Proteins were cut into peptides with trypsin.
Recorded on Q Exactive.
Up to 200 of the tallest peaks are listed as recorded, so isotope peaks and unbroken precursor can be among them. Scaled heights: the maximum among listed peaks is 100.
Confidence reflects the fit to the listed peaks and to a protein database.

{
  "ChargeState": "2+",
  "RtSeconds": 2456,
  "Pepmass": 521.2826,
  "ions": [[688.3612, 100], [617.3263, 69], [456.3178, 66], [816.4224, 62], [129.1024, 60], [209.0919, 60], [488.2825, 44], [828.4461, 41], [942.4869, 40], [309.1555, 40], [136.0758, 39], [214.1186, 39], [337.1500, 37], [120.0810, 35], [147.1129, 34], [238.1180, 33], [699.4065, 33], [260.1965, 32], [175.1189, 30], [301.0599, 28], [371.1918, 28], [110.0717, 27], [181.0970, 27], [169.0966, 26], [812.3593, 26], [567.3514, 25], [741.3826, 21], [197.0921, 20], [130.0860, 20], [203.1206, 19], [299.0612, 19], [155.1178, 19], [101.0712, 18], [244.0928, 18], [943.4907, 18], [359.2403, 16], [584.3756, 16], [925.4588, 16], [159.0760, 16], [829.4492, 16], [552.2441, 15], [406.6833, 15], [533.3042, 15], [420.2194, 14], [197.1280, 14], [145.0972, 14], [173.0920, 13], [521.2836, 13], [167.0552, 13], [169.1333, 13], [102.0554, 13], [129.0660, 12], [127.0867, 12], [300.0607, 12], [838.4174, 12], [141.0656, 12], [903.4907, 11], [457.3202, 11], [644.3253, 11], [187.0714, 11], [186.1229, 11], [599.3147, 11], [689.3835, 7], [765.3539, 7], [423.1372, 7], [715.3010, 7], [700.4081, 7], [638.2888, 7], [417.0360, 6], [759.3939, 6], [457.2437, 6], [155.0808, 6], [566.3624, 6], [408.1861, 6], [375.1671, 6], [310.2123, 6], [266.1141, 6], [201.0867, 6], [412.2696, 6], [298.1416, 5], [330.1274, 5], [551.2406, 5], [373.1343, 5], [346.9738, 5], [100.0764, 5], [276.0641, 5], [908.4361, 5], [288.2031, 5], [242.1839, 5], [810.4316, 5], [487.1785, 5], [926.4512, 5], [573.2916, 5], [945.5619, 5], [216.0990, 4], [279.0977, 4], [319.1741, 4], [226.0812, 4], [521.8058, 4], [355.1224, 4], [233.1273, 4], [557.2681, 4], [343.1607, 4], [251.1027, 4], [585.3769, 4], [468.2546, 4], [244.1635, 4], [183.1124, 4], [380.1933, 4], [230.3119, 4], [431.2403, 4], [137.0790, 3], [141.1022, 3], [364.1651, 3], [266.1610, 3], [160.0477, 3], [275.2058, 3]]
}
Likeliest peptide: VNEDQPVLK
P(correct): 0.99
Elemental formula: C45H76N12O16 | Bond coverage: 7 of 8 | Residues the ladder does not order: P6-V7
Annotation: 101.0712 imm Q, 102.0554 imm E, 129.1024 y1-H2O, 130.0860 y1-NH3, 147.1129 y1, 186.1229 a2, 197.0921 b2-NH3, 214.1186 b2, 242.1839 y2-H2O, 260.1965 y2, 310.2123 int PVL, 343.1607 b3, 355.1224 int EDQ-H2O, 373.1343 int EDQ, 456.3178 y4, 457.3202 y4+i, 487.1785 int NEDQ, 521.2836 precursor²⁺, 567.3514 y5-NH3, 584.3756 y5, 585.3769 y5+i, 699.4065 y6, 700.4081 y6+i, 810.4316 y7-H2O, 828.4461 y7, 829.4492 y7+i, 925.4588 y8-NH3, 942.4869 y8, 943.4907 y8+i